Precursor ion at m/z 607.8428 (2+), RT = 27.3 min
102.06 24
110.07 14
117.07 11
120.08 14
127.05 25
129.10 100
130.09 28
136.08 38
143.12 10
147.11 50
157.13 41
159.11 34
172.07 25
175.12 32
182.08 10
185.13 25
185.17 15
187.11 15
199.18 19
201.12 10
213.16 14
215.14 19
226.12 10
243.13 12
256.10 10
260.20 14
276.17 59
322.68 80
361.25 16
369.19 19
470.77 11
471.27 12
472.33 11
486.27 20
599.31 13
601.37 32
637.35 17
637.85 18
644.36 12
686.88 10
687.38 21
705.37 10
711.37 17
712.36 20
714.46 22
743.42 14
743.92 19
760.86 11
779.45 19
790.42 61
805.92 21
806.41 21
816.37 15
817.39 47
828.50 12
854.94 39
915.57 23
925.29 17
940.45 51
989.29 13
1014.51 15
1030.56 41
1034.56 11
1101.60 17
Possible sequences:
#1 LADSNLELIAR (very strong)
Modifications: none
Error: +3.6 ppm
Protein: Homoserine kinase (thrB, A0A1M6MCP8)
Precursor neutral mass: 1213.671 Da
Termini: one end was not made by the enzyme
What each peak is:
102.06 24 E immonium
110.07 14 ?
117.07 11 ?
120.08 14 ?
127.05 25 ?
129.10 100 ?
130.09 28 ?
136.08 38 ?
143.12 10 ?
147.11 50 ?
157.13 41 a2
159.11 34 ?
172.07 25 ?
175.12 32 y1
182.08 10 ?
185.13 25 b2
185.17 15 ?
187.11 15 ?
199.18 19 ?
201.12 10 ?
213.16 14 ?
215.14 19 ?
226.12 10 ?
243.13 12 ?
256.10 10 ?
260.20 14 ?
276.17 59 ?
322.68 80 ?
361.25 16 ?
369.19 19 ?
470.77 11 ?
471.27 12 ?
472.33 11 y4
486.27 20 ?
599.31 13 ?
601.37 32 y5
637.35 17 ?
637.85 18 ?
644.36 12 ?
686.88 10 ?
687.38 21 ?
705.37 10 ?
711.37 17 ?
712.36 20 ?
714.46 22 y6
743.42 14 ?
743.92 19 ?
760.86 11 ?
779.45 19 ?
790.42 61 ?
805.92 21 ?
806.41 21 ?
816.37 15 ?
817.39 47 ?
828.50 12 y7
854.94 39 ?
915.57 23 ?
925.29 17 ?
940.45 51 ?
989.29 13 ?
1014.51 15 ?
1030.56 41 y9
1034.56 11 ?
1101.60 17 y10

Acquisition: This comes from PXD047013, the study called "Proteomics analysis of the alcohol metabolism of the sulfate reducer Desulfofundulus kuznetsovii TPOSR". The sample analysed here came from Desulfofundulus sp. TPOSR. Recorded for this sample: strain: TPOSR (DSM 110707); genome: GCF_011393055.1; material: cells; treatment: lactate (20 mM) as electron donor; time: mid-exponential phase. The protein sample was treated with trypsin for digestion. Peptides were fragmented with HCD and the spectra were recorded on Orbitrap Exploris 480.